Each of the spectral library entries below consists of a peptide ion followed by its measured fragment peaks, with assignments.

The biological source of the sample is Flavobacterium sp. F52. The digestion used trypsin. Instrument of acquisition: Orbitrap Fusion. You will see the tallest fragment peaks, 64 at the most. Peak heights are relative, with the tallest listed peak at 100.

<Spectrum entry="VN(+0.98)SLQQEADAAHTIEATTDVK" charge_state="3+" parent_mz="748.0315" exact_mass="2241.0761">
<mzs>284.124 302.134 369.212 373.207 387.220 388.229 397.207 415.219 543.279 557.794 575.741 598.296 598.357 609.333 611.290 628.824 636.343 659.316 665.340 670.658 676.667 676.890 686.337 687.361 703.333 709.670 719.343 721.857 726.323 727.672 736.356 737.017 737.092 742.022 743.349 743.904 744.829 749.674 749.717 750.041 750.736 752.892 770.407 786.375 787.343 787.388 810.961 821.914 840.896 841.910 850.403 850.908 887.477 893.452 897.410 905.929 914.434 922.860 970.979 977.506 989.947 1005.984 1014.496 1072.016</mzs>
<intensities>14 37 11 9 16 9 18 10 11 14 9 9 9 13 9 14 28 10 10 9 16 9 9 20 9 16 10 28 10 9 13 10 12 38 30 8 10 29 12 29 19 8 12 46 9 31 9 9 9 17 77 100 11 12 8 26 64 11 19 18 9 11 21 14</intensities>
<assignment>"b(3)-H2O+" "b(3)+" "" "" "a(4)+" "" "b(4)-H2O+" "b(4)+" "b(5)+" "y(10)++" "" "" "" "" "" "y(12)++" "" "" "" "" "y(19)+++" "" "y(13)++" "" "" "" "" "y(14)++" "" "" "" "" "" "prec-H2O+++" "" "" "" "" "" "" "" "" "" "y(15)++" "" "" "" "" "" "y(16)-NH3++" "y(16)++" "y(16)++ M+1" "" "" "" "y(17)-NH3++" "y(17)++" "" "y(18)++" "y(9)+" "b(19)-H2O++" "y(19)-NH3++" "y(19)++" "y(20)++"</assignment>
</Spectrum>
Confidence in the match: very strong

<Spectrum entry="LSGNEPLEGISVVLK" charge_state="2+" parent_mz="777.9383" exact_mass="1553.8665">
<mzs>246.125 260.198 274.122 301.120 301.128 327.161 359.267 360.159 370.152 371.120 372.188 388.157 397.211 411.219 412.231 433.251 456.206 458.333 466.194 473.235 483.221 484.204 501.231 525.264 527.828 540.269 545.362 546.248 546.374 576.271 592.343 593.355 640.292 640.860 641.805 649.373 677.876 696.406 703.837 705.337 711.354 712.378 715.468 721.400 731.306 760.847 767.382 768.934 769.435 769.849 774.039 779.906 786.404 844.514 853.438 878.380 880.399 908.535 957.599 982.483 1054.649 1168.555 1183.693 1282.598</mzs>
<intensities>11 6 11 12 12 7 9 6 5 7 17 37 7 7 8 7 13 8 18 14 8 18 89 6 27 5 28 8 9 6 6 9 6 6 18 9 17 6 6 7 5 6 29 19 10 6 5 20 24 24 7 10 7 22 10 6 9 9 6 15 100 12 7 6</intensities>
<assignment>"" "y(2)+" "" "" "" "" "y(3)+" "" "" "" "b(4)+" "" "int PLEG" "" "" "" "" "y(4)+" "" "a(5)+" "b(5)-H2O+" "b(5)-NH3+" "b(5)+" "" "y(10)++" "" "y(5)+" "" "" "" "y(11)++" "" "" "y(12)-NH3++" "" "y(12)++" "y(13)++" "" "" "" "b(7)+" "" "y(7)+" "y(14)++" "" "" "" "prec-H2O++" "prec-NH3++" "" "" "" "" "y(8)+" "" "" "b(9)-NH3+" "" "y(9)+" "" "y(10)+" "" "y(11)+" ""</assignment>
</Spectrum>
Confidence in the match: very strong